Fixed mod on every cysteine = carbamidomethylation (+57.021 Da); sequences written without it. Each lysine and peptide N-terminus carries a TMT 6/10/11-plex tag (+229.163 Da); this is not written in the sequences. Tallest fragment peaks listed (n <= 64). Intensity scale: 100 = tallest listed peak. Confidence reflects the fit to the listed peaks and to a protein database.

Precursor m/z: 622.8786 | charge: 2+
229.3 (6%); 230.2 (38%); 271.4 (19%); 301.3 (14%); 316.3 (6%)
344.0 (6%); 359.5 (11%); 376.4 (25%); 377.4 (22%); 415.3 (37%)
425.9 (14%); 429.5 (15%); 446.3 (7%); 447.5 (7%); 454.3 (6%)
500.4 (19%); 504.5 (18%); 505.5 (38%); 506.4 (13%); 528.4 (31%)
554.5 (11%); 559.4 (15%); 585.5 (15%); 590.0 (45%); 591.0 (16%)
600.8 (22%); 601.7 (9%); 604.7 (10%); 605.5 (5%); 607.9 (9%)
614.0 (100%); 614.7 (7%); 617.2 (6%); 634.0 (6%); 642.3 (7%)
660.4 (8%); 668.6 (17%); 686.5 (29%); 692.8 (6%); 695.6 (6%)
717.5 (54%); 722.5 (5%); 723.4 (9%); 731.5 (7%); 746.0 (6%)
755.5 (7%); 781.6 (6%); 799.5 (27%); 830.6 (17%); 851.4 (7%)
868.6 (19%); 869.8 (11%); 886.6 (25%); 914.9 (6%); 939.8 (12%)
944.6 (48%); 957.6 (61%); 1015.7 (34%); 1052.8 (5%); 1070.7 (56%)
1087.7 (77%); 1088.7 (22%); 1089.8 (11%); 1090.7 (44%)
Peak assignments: 446.3 y4 | 559.4 y5 +I | 660.4 y6 +T | 717.5 y7 +G | 830.6 y8 +I | 944.6 y9 +N | 301.3 b1 +A | 415.3 b2 +N | 528.4 b3 +I | 585.5 b4 +G | 686.5 b5 +T | 799.5 b6 +I | 886.6 b7 +S | 957.6 b8 +A | 1070.7 b9 +I | 668.6 b5-H2O | 781.6 b6-H2O | 868.6 b7-H2O | 1052.8 b9-H2O | 500.4 a3 | 271.4 y5-H2O^2 or y2-NH3 | 359.5 y7^2 or y3 | 614.0 prec-H2O^2 | 869.8 b7-H2O 13C
Likeliest peptide: ANIGTISAIR (secure, 99%)
PTMs: only the fixed ones
Elemental formula: C51[13C]4H98N15[15N]O16
Calculated mass: 1243.7451 Da
Precursor error: -2.0 ppm
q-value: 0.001
Protein: PGC-1 and ERR-induced regulator in muscle protein 1 (Perm1, Q149B8)
Organism: Mus musculus
Termini: one end was not made by the enzyme
Order taken from the database: none

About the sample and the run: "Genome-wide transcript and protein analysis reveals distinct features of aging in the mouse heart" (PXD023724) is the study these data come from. Sample source (organism): Mus musculus. Experimental condition: strain: Diversity Outbred; material: heart; mixed in run: 10 mice of ages 6, 12 and 18 months, both sexes. Digestion protease: trypsin. Spectra from Orbitrap Fusion, fragmentation method CID. MS2 resolution: low (0.5 m/z tolerance).